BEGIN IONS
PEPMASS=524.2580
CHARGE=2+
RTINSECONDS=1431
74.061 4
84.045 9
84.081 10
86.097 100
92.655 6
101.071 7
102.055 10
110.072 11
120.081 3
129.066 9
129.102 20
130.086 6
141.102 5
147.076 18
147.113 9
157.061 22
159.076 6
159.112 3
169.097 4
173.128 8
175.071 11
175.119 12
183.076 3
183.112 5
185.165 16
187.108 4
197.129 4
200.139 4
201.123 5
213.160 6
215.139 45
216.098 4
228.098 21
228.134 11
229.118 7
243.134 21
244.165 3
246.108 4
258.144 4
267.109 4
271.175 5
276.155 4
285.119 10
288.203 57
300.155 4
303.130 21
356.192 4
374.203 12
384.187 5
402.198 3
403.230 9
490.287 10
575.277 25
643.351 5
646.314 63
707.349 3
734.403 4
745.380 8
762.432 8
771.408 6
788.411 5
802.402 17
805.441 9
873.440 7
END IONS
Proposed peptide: SSAGVAGDDLR
Assignment confidence: 0.99
Elemental formula: C41H70N14O18
Calculated monoisotopic mass: 1046.4993 Da
Bonds covered: 8 of 10
Source protein: Keratin 5 (LOC115584555, A0A671UA90)
Protein positions: 358-368
Species: Sparus aurata
Neutral mass: 1046.501 Da
Residues whose order the peaks leave open: G7-D8
Ions assigned: y1+ (175.119), y2+ (288.203), y3+ (403.230), y5+ (575.277), y6+ (646.314), y7+ (745.380), y8+ (802.402), y9+ (873.440), b2+ (175.071), b3+ (246.108), b4+ (303.130), b5+ (402.198), y2-NH3+ (271.175), b2-H2O+ (157.061), b3-H2O+ (228.098), b4-H2O+ (285.119), b5-H2O+ (384.187), a2+ (147.076), a5+ (374.203), internal-AG-CO (101.071), internal-AG (129.066), internal-SA (159.076), internal-DL-CO (201.123), internal-SAG (216.098), internal-AGV (228.134), internal-DL (229.118), imm L/I (86.097)

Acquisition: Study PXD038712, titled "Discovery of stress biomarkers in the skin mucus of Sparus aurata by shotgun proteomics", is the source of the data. Biological source: Sparus aurata. Sample conditions: material: skin mucus; treatment: hypoxia. The proteins were cleaved with trypsin. Measurements were performed with Q Exactive as the instrument.